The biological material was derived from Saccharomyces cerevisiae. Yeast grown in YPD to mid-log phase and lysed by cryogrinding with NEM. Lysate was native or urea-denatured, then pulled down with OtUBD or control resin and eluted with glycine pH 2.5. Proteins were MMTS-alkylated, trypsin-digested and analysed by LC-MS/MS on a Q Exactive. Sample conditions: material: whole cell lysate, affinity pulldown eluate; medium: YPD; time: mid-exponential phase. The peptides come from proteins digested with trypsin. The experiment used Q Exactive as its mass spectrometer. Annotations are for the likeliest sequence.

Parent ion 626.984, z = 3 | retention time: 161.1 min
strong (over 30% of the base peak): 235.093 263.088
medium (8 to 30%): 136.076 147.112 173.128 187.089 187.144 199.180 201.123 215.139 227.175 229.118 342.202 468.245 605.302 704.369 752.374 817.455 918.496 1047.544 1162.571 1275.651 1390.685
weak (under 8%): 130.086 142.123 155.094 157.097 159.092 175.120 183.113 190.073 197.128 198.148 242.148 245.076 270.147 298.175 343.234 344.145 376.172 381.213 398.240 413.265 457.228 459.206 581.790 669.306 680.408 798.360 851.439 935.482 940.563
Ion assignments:
147.11 → y1+ +K
381.21 → y3+ +SF
468.25 → y4+ +S
605.30 → y5+ +H
704.37 → y6+ +V
817.46 → y7+ +L
918.50 → y8+ +T
1047.54 → y9+ +E
1162.57 → y10+ +D
581.79 → y10++
1275.65 → y11+ +L
1390.69 → y12+ +D
263.09 → b2+ +C[Methylthio]L
376.17 → b3+ +I
130.09 → y1-NH3+
245.08 → b2-H2O+
235.09 → a2+
187.14 → int. TL-CO
197.13 → int. TL-H2O
199.18 → int. LI-CO
201.12 → int. LD-CO
215.14 → int. TL
227.18 → int. LI
229.12 → int. LD
342.20 → int. ILD
344.15 → int. DLD
457.23 → int. LDLD
459.21 → int. LDET
Interpretation: C[Methylthio]LILDLDETLVHSSFK (very strong, 99%)
Matched intensity: 79%; Bond coverage: 13 of 15; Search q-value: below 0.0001; Observed mass: 1877.930 Da